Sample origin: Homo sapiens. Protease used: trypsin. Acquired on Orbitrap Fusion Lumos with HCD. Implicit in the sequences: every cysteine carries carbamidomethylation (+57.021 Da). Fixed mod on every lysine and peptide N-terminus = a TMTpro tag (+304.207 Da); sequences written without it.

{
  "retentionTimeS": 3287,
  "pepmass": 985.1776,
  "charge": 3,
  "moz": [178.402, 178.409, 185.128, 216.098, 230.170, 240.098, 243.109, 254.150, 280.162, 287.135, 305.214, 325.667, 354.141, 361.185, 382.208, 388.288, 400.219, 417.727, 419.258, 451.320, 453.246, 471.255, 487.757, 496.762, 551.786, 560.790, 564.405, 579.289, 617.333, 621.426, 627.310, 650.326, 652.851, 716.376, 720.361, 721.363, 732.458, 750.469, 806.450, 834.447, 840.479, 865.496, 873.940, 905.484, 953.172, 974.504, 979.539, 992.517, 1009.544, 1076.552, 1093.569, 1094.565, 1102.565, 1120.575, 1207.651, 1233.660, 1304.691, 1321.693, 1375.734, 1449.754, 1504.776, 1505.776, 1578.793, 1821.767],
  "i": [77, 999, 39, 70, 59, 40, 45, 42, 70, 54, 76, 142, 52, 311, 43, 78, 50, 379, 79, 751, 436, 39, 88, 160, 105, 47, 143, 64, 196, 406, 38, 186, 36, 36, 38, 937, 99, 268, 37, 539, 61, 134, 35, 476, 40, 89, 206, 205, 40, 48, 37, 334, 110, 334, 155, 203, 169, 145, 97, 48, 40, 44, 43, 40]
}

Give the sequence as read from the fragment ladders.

The precursor has m/z 985.1776 and charge 3+, which gives a neutral mass of 2952.511 Da.

The y ions, taken from the C-terminus, build up from water plus a proton (19.018):
y1 451.320: +432.302 = K(+304.21)
y2 564.405: +113.085 = L/I
y3 621.426: +57.021 = G
y4 750.469: +129.043 = E
y5 865.496: +115.027 = D
y6 979.539: +114.043 = N
y7 1094.565: +115.026 = D
y8 1207.651: +113.086 = L/I
y9 1321.693: +114.042 = N
y10 1449.754: +128.061 = Q
y11 1578.793: +129.039 = E
Final y -> MH+: 1374.73 = a gap of unknown composition

b series read N-terminus first; origin at a proton (1.007):
b1 419.258: +418.251 = N with the terminal +304.21
b2 579.289: +160.031 = C(+57.02)
b3 650.326: +71.037 = A
b4 721.363: +71.037 = A
b5 834.447: +113.084 = L/I
b6 905.484: +71.037 = A
b7 992.517: +87.033 = S
b8 1120.575: +128.058 = Q
b9 1233.660: +113.085 = L/I
b10 1304.691: +71.031 = A
b11 1375.734: +71.043 = A
b12 1504.776: +129.042 = E

The peptide that matches is NCAALASQIAAEQNLDNDEGLK, with a calculated mass of 2952.511 Da. The masses do not tell L from I, so that choice is not read from the ladders.

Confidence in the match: 0.99
Fragment annotation: 185.128 (int(AL)), 216.098 (int(SQ)), 243.109 (int(QN)), 287.135 (int(ASQ)), 305.214 (whole tag), 400.219 (int(LASQ)), 419.258 (b1), 451.320 (y1), 564.405 (y2), 579.289 (b2), 621.426 (y3), 650.326 (b3), 716.376 (y10-H2O(2+)), 721.363 (b4), 732.458 (y4-H2O), 750.469 (y4), 806.450 (a5), 834.447 (b5), 865.496 (y5), 905.484 (b6), 974.504 (b7-H2O), 979.539 (y6), 992.517 (b7), 1076.552 (y7-H2O), 1094.565 (y7), 1102.565 (b8-H2O), 1120.575 (b8), 1207.651 (y8), 1233.660 (b9), 1304.691 (b10), 1321.693 (y9), 1375.734 (b11), 1449.754 (y10), 1504.776 (b12), 1505.776 (b12 iso1), 1578.793 (y11)